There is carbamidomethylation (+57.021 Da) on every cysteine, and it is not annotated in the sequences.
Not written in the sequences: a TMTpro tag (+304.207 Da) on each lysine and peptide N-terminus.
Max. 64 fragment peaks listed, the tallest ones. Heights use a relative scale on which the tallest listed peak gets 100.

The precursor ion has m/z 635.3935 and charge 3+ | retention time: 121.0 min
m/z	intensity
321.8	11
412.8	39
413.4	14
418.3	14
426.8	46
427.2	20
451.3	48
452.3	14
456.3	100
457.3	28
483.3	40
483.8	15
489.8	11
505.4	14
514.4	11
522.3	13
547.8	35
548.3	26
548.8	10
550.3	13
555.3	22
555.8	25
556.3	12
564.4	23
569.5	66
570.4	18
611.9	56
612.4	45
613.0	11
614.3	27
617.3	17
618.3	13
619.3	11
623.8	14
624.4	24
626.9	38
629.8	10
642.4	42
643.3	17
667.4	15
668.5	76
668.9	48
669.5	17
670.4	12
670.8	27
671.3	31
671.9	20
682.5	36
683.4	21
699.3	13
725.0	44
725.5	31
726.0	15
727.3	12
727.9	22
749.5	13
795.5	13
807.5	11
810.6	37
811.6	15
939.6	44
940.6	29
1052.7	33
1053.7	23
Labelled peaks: 456.3 = y4, 569.5 = y5, 682.5 = y6, 810.6 = y7, 939.6 = y8, 1052.7 = y9, 418.3 = b1, 505.4 = b2, 642.4 = b3, 321.8 = b3^2, 426.8 = b5^2, 483.3 = b6^2, 547.8 = b7^2, 611.9 = b8^2, 668.5 = b9^2, 725.0 = b10^2, 624.4 = b3-18, 457.3 = y4 iso1, 570.4 = y5 iso1, 643.3 = b3 iso1, 811.6 = y7 iso1, 940.6 = y8 iso1, 1053.7 = y9 iso1
Sequences that fit:
1. LSHPLLEQLLPALR	high, 99%
Theoretical neutral mass: 1903.1580 Da; Bond coverage: 9 of 13; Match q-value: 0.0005; Organism: Homo sapiens

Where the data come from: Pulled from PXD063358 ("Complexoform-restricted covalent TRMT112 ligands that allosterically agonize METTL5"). Taxon: Homo sapiens. The digestion used trypsin. Fragmented by CID. Expect fragment mass errors of up to 0.5 m/z.